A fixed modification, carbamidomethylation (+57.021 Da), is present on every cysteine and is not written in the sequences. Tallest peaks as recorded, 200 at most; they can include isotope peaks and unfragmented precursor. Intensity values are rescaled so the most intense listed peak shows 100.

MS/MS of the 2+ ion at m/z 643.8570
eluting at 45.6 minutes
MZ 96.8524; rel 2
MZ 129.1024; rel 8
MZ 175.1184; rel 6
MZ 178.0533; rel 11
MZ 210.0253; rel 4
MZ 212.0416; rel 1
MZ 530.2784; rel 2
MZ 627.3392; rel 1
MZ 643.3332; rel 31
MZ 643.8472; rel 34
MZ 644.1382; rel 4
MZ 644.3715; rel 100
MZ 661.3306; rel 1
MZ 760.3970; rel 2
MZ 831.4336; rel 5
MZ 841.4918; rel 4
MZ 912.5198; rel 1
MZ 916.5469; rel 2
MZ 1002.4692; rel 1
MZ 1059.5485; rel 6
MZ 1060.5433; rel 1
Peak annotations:
ion	m/z
y1	175.1184
y9	1059.5485
y7	831.4336
y9++	530.2784
y6	760.3970
y5	661.3306
y9 iso1	1060.5433
Potential peptides:
* KVEVAVEKNDR (confidence 0.99)
Error: +0.3 ppm
Matched intensity: 10%
Backbone bonds with an ion: 5 of 10
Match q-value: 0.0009
Species: Pseudomonas aeruginosa
Measured neutral mass: 1285.699 Da
Stretches of unproven order: K1-V2, E3-V4, E7-D10

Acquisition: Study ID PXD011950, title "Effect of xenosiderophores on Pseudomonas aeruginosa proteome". The sample originates from Pseudomonas aeruginosa PAO1. Conditions of this sample: strain: PAO1; material: cell lysate; medium: iron-starvation medium. The enzyme used for digestion was trypsin. Instrument | Q Exactive.